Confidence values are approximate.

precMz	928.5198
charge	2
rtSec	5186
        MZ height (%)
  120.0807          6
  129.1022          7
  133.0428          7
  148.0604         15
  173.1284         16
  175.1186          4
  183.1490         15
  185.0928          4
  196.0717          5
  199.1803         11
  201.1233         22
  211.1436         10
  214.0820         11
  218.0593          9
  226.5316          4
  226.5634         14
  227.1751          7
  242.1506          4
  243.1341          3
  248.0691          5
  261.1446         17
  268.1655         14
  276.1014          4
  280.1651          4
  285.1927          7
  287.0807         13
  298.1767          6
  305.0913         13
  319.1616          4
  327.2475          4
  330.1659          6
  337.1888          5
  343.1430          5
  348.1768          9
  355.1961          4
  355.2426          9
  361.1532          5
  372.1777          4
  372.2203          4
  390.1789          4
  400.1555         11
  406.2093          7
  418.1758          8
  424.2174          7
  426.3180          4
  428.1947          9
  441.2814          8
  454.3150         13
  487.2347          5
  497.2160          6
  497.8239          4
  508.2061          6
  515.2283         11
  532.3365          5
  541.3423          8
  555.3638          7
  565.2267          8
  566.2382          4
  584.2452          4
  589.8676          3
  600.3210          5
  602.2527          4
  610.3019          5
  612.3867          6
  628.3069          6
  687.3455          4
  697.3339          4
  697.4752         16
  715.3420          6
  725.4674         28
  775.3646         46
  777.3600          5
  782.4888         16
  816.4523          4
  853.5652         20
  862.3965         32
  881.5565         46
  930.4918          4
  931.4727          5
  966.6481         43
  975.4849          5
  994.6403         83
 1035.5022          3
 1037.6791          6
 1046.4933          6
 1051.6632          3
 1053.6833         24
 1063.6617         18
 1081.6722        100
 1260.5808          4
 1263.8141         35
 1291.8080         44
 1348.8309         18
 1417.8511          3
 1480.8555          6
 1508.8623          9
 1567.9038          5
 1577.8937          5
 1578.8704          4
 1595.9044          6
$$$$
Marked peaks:
148.0604,y(1) +E
261.1446,y(2) +L
348.1768,y(3) +S
508.2061,y(4) +C[Carbamidomethyl]
565.2267,y(5) +G
775.3646,y(7) +PI
862.3965,y(8) +S
975.4849,y(9) +I
355.2426,b(3) +RVV
454.3150,b(4) +V
555.3638,b(5) +T
612.3867,b(6) +G
725.4674,b(7) +I
782.4888,b(8) +G
881.5565,b(9) +V
441.2814,b(9) 2+
994.6403,b(10) +I
497.8239,b(10) 2+
1081.6722,b(11) +S
541.3423,b(11) 2+
589.8676,b(12) 2+ +P
1291.8080,b(13) +I
1348.8309,b(14) +G
1508.8623,b(15) +C[Carbamidomethyl]
1595.9044,b(16) +S
243.1341,y(2)-H2O
330.1659,y(3)-H2O
1063.6617,b(11)-H2O
532.3365,b(11)-H2O 2+
1577.8937,b(16)-H2O
1578.8704,b(16)-NH3
327.2475,a(3)
426.3180,a(4)
697.4752,a(7)
853.5652,a(9)
966.6481,a(10)
1053.6833,a(11)
1263.8141,a(13)
1567.9038,a(16)
173.1284,internal VT-CO
183.1490,internal PI-CO
185.0928,internal SP
201.1233,internal VT
211.1436,internal PI
218.0593,internal GC[Carbamidomethyl]
248.0691,internal C[Carbamidomethyl]S
268.1655,internal PIG
280.1651,internal ISP-H2O
287.0807,internal GC[Carbamidomethyl]S-H2O
298.1767,internal ISP
305.0913,internal GC[Carbamidomethyl]S
343.1430,internal C[Carbamidomethyl]SL-H2O
355.1961,internal SPIG
361.1532,internal C[Carbamidomethyl]SL
418.1758,internal IGC[Carbamidomethyl]S
428.1947,internal PIGC[Carbamidomethyl]
515.2283,internal PIGC[Carbamidomethyl]S
133.0428,imm C(cam)
Likeliest peptide: RVVVTGIGVISPIGC[Carbamidomethyl]SLE
Match confidence: very high, 99%
Precursor mass error: +0.7 ppm; Cleavages seen: 15 of 17; Protein match: 3-oxoacyl-[acyl-carrier-protein] synthase 2 (Ferpe_0891, H9UBW0); Organism: Fervidobacterium pennivorans; Residues the ladder does not order: R1-V3

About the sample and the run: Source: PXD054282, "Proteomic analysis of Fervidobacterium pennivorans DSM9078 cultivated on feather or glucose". Sample origin: Fervidobacterium pennivorans DSM 9078. Sample details: strain: DSM 9078; genome: CP003260. The proteins had been digested by trypsin. Run on Orbitrap Exploris 480.